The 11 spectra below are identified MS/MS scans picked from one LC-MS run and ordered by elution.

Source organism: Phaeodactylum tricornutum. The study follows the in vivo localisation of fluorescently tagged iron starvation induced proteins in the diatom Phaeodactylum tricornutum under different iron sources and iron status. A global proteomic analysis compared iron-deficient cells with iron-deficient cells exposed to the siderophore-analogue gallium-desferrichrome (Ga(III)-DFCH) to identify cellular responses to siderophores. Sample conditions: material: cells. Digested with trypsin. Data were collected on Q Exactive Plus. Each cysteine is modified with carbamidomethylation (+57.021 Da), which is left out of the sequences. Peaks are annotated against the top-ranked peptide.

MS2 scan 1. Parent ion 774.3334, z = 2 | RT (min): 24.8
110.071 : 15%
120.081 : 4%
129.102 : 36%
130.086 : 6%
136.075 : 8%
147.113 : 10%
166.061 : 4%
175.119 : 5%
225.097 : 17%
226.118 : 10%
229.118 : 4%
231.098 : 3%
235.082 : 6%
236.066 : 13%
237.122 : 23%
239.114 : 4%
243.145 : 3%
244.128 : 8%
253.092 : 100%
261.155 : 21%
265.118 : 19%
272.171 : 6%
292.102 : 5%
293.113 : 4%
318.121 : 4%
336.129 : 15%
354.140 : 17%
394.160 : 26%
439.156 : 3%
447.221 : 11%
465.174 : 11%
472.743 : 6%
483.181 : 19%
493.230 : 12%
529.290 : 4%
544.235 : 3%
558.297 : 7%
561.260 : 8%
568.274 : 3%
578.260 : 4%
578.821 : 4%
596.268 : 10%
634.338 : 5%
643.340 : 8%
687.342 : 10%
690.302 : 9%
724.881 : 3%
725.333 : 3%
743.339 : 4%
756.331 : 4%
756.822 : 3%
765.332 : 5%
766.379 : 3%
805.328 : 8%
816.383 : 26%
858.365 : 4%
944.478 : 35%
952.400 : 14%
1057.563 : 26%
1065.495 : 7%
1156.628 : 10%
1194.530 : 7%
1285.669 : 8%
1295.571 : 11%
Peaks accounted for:
147.113	y1+ +K
261.155	y2+ +N
447.221	y4+ +GE
561.260	y5+ +N
690.302	y6+ +E
805.328	y7+ +D
952.400	y8+ +F
1065.495	y9+ +I
1194.530	y10+ +E
1295.571	y11+ +T
253.092	b2+ +DH
354.140	b3+ +T
483.181	b4+ +E
596.268	b5+ +I
743.339	b6+ +F
858.365	b7+ +D
129.102	y1-H2O+
130.086	y1-NH3+
243.145	y2-H2O+
244.128	y2-NH3+
544.235	y5-NH3+
394.160	y7-H2O++
235.082	b2-H2O+
336.129	b3-H2O+
465.174	b4-H2O+
578.260	b5-H2O+
725.333	b6-H2O+
225.097	a2+
568.274	a5+
765.332	precursor-H2O++
231.098	int TE
239.114	int HT
110.071	imm H
120.081	imm F
Interpretation: DHTEIFDENGENK
Confidence: 99%
Runners-up: n/a
Intensity explained: 61% | Bonds covered: 10 of 12

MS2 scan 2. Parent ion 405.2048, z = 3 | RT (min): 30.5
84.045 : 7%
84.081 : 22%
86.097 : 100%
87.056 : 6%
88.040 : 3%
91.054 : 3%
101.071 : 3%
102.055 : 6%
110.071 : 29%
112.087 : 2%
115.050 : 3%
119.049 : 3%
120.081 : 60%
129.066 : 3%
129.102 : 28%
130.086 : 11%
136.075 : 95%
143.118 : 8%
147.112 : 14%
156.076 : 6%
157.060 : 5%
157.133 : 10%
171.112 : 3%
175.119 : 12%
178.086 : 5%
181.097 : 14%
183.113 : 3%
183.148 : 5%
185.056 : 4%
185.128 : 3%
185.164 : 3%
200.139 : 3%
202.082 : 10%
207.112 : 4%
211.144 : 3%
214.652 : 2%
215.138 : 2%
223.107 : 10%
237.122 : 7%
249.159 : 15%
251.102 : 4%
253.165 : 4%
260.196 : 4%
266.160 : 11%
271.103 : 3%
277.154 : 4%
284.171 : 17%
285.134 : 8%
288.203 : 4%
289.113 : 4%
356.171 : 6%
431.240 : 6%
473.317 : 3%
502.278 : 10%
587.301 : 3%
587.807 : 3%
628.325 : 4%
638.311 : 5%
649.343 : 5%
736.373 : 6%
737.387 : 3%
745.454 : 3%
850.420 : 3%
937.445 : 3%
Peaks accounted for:
147.112	y1+ +K
284.171	y2+ +H
431.240	y3+ +F
502.278	y4+ +A
649.343	y5+ +F
736.373	y6+ +S
850.420	y7+ +N
937.445	y8+ +S
277.154	b2+ +LY
129.102	y1-H2O+
130.086	y1-NH3+
266.160	y2-H2O+
249.159	a2+
202.082	int SN
223.107	int YS-CO
251.102	int YS
271.103	int SNS-H2O
285.134	int FH
289.113	int SNS
356.171	int AFH
84.081	imm K-NH3
86.097	imm L/I
87.056	imm N
110.071	imm H
120.081	imm F
136.075	imm Y
Interpretation: LYSNSFAFHK
Confidence: 99%
Runners-up: n/a
Intensity explained: 74% | Bonds covered: 8 of 9

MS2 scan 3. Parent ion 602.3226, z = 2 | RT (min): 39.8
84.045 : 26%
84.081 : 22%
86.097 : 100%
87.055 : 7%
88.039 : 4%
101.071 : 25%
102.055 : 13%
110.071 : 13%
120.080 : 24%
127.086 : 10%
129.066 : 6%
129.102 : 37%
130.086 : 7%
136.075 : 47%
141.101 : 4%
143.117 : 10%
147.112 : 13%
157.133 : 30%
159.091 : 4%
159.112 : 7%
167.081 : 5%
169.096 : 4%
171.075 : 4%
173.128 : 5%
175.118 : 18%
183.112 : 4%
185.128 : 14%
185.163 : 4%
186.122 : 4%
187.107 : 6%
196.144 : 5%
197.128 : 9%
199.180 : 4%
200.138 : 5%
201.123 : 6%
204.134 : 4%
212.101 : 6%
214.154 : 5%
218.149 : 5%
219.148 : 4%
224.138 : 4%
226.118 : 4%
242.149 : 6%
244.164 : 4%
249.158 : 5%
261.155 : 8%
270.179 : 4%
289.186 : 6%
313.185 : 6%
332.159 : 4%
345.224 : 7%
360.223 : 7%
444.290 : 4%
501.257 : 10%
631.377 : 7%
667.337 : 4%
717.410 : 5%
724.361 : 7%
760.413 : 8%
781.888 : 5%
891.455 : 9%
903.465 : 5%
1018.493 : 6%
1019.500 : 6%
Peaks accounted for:
147.112	y1+ +K
218.149	y2+ +A
289.186	y3+ +A
360.223	y4+ +A
631.377	y7+ +SAL
760.413	y8+ +E
891.455	y9+ +M
1019.500	y10+ +Q
185.128	b2+ +AL
313.185	b3+ +Q
129.102	y1-H2O+
130.086	y1-NH3+
200.138	y2-H2O+
201.123	y2-NH3+
501.257	y10-H2O++
157.133	a2+
84.045	imm E-H2O
84.081	imm K-NH3
86.097	imm L/I
101.071	imm Q
102.055	imm E
Interpretation: ALQMESALAAAK
Confidence: 99%
Runners-up: n/a
Intensity explained: 54% | Bonds covered: 8 of 11

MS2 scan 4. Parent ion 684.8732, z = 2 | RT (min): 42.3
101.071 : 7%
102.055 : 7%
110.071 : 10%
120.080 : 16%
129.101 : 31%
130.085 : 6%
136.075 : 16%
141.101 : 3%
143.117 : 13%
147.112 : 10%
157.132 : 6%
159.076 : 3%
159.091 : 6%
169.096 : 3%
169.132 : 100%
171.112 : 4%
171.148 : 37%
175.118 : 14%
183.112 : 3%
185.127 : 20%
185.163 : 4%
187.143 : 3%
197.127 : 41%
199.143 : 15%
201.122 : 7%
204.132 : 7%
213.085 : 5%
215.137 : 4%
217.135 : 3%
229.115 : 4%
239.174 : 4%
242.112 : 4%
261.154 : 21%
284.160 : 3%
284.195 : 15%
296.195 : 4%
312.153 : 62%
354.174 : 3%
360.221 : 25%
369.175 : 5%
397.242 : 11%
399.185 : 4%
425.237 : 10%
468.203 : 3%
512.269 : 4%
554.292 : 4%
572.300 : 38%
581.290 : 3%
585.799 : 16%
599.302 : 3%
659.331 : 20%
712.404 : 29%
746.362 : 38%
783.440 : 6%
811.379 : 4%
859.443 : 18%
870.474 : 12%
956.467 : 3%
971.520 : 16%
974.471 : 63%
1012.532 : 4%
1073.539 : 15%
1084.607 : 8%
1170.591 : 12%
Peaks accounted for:
147.112	y1+ +K
204.132	y2+ +G
261.154	y3+ +G
360.221	y4+ +V
572.300	y6+ +PD
659.331	y7+ +S
746.362	y8+ +S
859.443	y9+ +L
974.471	y10+ +D
1073.539	y11+ +V
1170.591	y12+ +P
585.799	y12++
199.143	b2+ +VV
296.195	b3+ +P
129.101	y1-H2O+
130.085	y1-NH3+
554.292	y6-H2O+
956.467	y10-H2O+
171.148	a2+
312.153	int PVD
369.175	int PDVG
399.185	int SPDV
425.237	int PVDL
512.269	int PVDLS
599.302	int PVDLSS
Interpretation: VVPVDLSSPDVGGK
Confidence: 99%
Runners-up: n/a
Intensity explained: 53% | Bonds covered: 11 of 13

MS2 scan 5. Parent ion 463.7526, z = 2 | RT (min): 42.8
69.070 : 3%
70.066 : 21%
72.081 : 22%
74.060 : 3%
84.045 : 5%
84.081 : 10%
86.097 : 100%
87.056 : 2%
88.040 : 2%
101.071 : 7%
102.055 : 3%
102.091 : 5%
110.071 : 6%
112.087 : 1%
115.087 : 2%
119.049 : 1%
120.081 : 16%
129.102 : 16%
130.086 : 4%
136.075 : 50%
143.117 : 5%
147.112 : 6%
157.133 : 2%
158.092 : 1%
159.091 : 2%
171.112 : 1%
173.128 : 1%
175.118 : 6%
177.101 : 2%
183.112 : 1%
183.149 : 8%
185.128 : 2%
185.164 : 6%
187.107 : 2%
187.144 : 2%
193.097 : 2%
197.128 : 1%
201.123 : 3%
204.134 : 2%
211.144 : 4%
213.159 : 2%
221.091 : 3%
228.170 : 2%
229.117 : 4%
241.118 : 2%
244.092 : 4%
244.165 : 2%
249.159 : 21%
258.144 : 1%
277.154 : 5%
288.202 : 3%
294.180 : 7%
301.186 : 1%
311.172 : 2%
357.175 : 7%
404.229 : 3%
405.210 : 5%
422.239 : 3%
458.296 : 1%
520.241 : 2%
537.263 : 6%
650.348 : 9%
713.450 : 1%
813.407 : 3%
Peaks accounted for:
147.112	y1+ +K
294.180	y2+ +F
422.239	y3+ +Q
537.263	y4+ +D
650.348	y5+ +I
813.407	y6+ +Y
277.154	b2+ +LY
129.102	y1-H2O+
130.086	y1-NH3+
404.229	y3-H2O+
405.210	y3-NH3+
520.241	y4-NH3+
249.159	a2+
201.123	int ID-CO
229.117	int ID
244.092	int DQ
357.175	int IDQ
84.045	imm Q-NH3
84.081	imm K-NH3
86.097	imm L/I
88.040	imm D
101.071	imm Q
120.081	imm F
136.075	imm Y
Interpretation: LYIDQFK
Confidence: 99%
Runners-up: n/a
Intensity explained: 68% | Bonds covered: 6 of 6

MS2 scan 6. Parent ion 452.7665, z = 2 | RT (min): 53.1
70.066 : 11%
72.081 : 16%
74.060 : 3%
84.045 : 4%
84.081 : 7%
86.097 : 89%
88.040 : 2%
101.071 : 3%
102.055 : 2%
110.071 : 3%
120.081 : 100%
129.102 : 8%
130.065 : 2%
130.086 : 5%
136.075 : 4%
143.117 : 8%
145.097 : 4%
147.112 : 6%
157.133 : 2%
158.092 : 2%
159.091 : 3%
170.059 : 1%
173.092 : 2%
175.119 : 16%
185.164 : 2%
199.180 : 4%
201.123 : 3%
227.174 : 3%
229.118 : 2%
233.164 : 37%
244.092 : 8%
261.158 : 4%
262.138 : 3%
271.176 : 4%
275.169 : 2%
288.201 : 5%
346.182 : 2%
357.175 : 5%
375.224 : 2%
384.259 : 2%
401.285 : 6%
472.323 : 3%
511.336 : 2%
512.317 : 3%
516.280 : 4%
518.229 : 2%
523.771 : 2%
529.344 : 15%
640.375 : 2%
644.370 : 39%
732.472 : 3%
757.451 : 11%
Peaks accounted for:
175.119	y1+ +R
288.201	y2+ +L
401.285	y3+ +I
529.344	y4+ +Q
644.370	y5+ +D
757.451	y6+ +L
261.158	b2+ +FL
158.092	y1-NH3+
271.176	y2-NH3+
384.259	y3-NH3+
511.336	y4-H2O+
512.317	y4-NH3+
233.164	a2+
199.180	int IL-CO
201.123	int LD-CO
227.174	int IL
229.118	int LD
244.092	int DQ
357.175	int LDQ
84.045	imm Q-NH3
86.097	imm L/I
88.040	imm D
101.071	imm Q
120.081	imm F
Interpretation: FLDQILR
Confidence: 99%
Runners-up: n/a
Intensity explained: 77% | Bonds covered: 6 of 6

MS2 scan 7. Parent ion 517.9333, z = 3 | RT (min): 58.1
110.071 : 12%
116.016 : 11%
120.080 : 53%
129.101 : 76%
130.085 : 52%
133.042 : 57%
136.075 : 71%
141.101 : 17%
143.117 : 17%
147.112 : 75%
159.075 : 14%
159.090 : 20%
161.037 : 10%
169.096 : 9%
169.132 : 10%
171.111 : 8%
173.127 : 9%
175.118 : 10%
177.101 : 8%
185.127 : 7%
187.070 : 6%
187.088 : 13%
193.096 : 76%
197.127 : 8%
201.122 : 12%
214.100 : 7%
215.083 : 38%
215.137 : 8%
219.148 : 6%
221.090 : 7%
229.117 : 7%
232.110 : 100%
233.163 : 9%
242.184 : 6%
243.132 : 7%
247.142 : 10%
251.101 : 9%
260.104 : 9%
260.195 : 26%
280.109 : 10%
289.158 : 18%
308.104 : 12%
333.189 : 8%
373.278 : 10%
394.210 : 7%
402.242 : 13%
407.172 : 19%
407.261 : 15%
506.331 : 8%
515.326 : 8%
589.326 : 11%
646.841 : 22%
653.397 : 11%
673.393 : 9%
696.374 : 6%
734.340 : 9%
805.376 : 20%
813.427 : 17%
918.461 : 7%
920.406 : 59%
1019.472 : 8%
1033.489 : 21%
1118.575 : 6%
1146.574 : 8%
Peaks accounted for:
147.112	y1+ +K
260.195	y2+ +L
373.278	y3+ +L
589.326	y10++
646.841	y11++ +D
696.374	y12++ +V
260.104	b2+ +CV
129.101	y1-H2O+
130.085	y1-NH3+
242.184	y2-H2O+
133.042	a1+
232.110	a2+
120.080	imm F
Interpretation: CVDASDRFLDLLK
Confidence: 99%
Runners-up: n/a
Intensity explained: 40% | Bonds covered: 6 of 12
Apparently also in the isolation window: GYCFVFLK [z=2] - b2+ 221.090, y3+ 407.261, y4+ 506.331, y5+ 653.397, y6+ 813.427

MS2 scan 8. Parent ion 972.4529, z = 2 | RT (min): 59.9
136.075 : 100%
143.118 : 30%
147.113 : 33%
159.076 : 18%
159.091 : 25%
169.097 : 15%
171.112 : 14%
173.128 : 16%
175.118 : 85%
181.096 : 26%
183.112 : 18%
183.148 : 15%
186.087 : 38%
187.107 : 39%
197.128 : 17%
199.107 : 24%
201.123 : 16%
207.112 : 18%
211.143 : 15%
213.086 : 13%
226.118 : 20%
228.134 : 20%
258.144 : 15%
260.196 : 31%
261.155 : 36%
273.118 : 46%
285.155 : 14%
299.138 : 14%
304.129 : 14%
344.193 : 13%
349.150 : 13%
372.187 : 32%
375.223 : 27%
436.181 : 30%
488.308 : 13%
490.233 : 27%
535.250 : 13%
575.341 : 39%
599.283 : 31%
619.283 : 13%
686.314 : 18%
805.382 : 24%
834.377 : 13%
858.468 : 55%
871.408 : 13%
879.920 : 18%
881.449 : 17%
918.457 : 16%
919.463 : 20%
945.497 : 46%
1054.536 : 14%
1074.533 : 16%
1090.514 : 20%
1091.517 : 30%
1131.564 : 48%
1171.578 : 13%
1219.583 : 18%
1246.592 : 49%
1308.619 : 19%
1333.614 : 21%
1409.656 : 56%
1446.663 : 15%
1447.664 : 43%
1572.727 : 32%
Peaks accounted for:
147.113	y1+ +K
260.196	y2+ +I
375.223	y3+ +D
488.308	y4+ +L
575.341	y5+ +S
858.468	y7+ +PW
945.497	y8+ +S
1131.564	y10+ +GE
1246.592	y11+ +D
1409.656	y12+ +Y
1572.727	y13+ +Y
187.107	b2+ +VS
372.187	b4+ +GQ
535.250	b5+ +Y
169.097	b2-H2O+
226.118	b3-H2O+
344.193	a4+
173.128	int SL-CO
183.112	int SL-H2O
186.087	int GQ
201.123	int SL
273.118	int SGQ
349.150	int GQY
436.181	int SGQY
599.283	int PWSLD
136.075	imm Y
159.091	imm W
Interpretation: VSGQYYDGESPWSLDIK
Confidence: 99%
Runners-up: n/a
Intensity explained: 53% | Bonds covered: 12 of 16
Apparently also in the isolation window: IAPTINNQGDISVEWER [z=2] - y1+ 175.118, y4+ 619.283, y6+ 805.382, y9+ 1090.514, y12+ 1446.663

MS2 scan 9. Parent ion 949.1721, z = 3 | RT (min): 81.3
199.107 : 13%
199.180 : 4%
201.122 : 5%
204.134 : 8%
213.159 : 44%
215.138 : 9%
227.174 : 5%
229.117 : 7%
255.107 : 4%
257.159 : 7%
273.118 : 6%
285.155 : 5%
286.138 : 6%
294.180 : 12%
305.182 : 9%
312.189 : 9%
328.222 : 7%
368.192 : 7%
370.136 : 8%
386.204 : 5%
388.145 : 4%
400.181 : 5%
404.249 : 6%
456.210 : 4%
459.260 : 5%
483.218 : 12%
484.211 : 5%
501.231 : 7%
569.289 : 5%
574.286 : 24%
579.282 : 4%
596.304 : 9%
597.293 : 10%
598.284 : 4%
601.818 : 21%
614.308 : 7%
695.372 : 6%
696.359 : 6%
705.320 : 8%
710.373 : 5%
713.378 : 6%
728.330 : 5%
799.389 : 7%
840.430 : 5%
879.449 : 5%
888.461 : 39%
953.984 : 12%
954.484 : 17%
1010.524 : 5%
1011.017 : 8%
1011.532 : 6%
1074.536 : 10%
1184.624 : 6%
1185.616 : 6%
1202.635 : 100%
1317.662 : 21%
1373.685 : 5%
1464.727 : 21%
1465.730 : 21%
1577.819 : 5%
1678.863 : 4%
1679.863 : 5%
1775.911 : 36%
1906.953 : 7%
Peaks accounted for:
204.134	y2+ +GK
305.182	y3+ +T
404.249	y4+ +V
1202.635	y11+
601.818	y11++
1317.662	y12+ +D
1464.727	y13+ +F
1577.819	y14+ +I
1678.863	y15+ +T
1775.911	y16+ +P
888.461	y16++
1906.953	y17+ +M
953.984	y17++
1010.524	y18++ +L
213.159	b2+ +LV
713.378	b7+
1184.624	y11-H2O+
1185.616	y11-NH3+
879.449	y16-H2O++
695.372	b7-H2O+
696.359	b7-NH3+
199.107	int PT
199.180	int IL-CO
201.122	int VT
215.138	int TI
227.174	int IL
229.117	int LD
255.107	int GNT-H2O
273.118	int GNT
286.138	int LDG
294.180	int PTI-H2O
312.189	int PTI
328.222	int TIL
386.204	int GNTI
388.145	int DGNT
400.181	int LDGN
459.260	int TILM
574.286	int PTIFD
954.484	y17++ iso1
1011.017	y18++ iso1
1465.730	y13+ iso1
1679.863	y15+ iso1
Interpretation: LVLDGNTILMPTIFDPSELRTDVTGK
Confidence: 99%
Runners-up: n/a
Intensity explained: 79% | Bonds covered: 13 of 25

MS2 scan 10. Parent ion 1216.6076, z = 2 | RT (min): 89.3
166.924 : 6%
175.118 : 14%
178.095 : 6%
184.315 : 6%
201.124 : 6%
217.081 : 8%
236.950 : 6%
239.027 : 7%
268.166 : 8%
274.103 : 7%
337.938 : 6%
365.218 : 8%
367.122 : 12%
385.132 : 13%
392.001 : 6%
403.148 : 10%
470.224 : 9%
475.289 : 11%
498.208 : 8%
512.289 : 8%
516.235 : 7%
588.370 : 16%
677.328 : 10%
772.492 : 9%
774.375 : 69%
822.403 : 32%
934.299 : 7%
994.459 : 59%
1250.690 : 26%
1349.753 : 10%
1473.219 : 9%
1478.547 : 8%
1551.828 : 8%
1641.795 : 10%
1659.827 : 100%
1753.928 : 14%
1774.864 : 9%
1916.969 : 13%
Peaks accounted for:
475.289	y5+
588.370	y6+ +L
772.492	y8+ +AI
1250.690	y12+
1349.753	y13+ +V
1753.928	y17+
1916.969	y18+ +Y
274.103	b3+ +EGS
403.148	b4+ +E
516.235	b5+ +I
385.132	b4-H2O+
Interpretation: EGSEIYSDTTVSYLDAILGASIK
Confidence: 90%
Runners-up: n/a
Intensity explained: 23% | Bonds covered: 9 of 22

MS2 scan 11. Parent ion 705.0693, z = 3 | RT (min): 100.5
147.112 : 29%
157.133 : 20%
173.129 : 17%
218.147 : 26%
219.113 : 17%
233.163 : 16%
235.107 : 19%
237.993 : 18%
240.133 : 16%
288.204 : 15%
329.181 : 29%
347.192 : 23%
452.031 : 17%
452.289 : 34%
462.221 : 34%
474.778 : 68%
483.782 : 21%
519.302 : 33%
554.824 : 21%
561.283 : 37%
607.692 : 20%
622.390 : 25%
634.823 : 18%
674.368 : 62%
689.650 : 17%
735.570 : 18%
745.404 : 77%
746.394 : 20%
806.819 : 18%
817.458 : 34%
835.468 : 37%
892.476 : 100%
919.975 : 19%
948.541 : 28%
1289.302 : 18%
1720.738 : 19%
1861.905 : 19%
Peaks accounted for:
147.112	y1+ +K
218.147	y2+ +A
347.192	y3+ +E
462.221	y4+ +D
561.283	y5+ +V
674.368	y6+ +L
745.404	y7+ +A
892.476	y8+ +F
746.394	y15++
452.289	b5+
622.390	b7+ +VA
329.181	y3-H2O+
835.468	b10-H2O+
948.541	b11-H2O+
219.113	int FA
240.133	int PAA
Interpretation: VPAALVAGSSLAALFALVDEAK
Confidence: 90%
Runners-up: n/a
Intensity explained: 56% | Bonds covered: 10 of 21